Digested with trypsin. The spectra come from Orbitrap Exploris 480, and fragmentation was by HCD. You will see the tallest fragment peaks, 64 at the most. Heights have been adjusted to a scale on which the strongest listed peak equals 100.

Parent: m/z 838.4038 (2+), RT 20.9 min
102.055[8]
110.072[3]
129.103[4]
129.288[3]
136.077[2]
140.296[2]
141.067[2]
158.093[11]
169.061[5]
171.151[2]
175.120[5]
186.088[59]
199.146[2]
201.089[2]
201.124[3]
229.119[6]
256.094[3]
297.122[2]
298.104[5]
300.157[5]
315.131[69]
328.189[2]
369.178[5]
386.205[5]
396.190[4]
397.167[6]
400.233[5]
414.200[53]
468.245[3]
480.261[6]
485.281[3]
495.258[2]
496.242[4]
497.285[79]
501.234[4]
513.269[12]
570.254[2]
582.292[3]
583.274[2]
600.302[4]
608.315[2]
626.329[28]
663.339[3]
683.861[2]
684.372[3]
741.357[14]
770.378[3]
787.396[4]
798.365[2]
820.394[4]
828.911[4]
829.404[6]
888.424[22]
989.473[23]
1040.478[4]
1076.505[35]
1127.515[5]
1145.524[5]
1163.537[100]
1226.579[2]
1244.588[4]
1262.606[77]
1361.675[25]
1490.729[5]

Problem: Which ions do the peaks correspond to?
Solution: y1 (175.120), y3 (400.233), y4 (497.285), y5 (626.329), y6 (741.357), y7 (888.424), y8 (989.473), y9 (1076.505), y10 (1163.537), y11 (1262.606), y12 (1361.675), y13 (1490.729), b2 (186.088), b3 (315.131), b4 (414.200), b5 (513.269), b6 (600.302), y4-NH3 (480.261), y5-H2O (608.315), y10-H2O (1145.524), y11-H2O (1244.588), b2-NH3 (169.061), b3-H2O (297.122), b3-NH3 (298.104), b4-H2O (396.190), b5-H2O (495.258), b5-NH3 (496.242), b6-H2O (582.292), b6-NH3 (583.274), b8-H2O (770.378), a2 (158.093), a4 (386.205), parent-H2O²⁺ (829.404), VV-CO internal (171.151), VV internal (199.146), AE internal (201.089), EV-CO internal (201.124), EV internal (229.119), AEV internal (300.157), EVV internal (328.189), imm. E (102.055)

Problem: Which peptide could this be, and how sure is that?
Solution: NAEVVSSTFDEPPQR 0.99

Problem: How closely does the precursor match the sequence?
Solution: The m/z calculates to 838.3997, so the error is +4.8 ppm.

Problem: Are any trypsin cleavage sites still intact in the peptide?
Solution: No missed sites.

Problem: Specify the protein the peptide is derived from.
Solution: Transcription termination factor Rho (rho, Q72BR3, Nitratidesulfovibrio vulgaris), residues 222 to 236.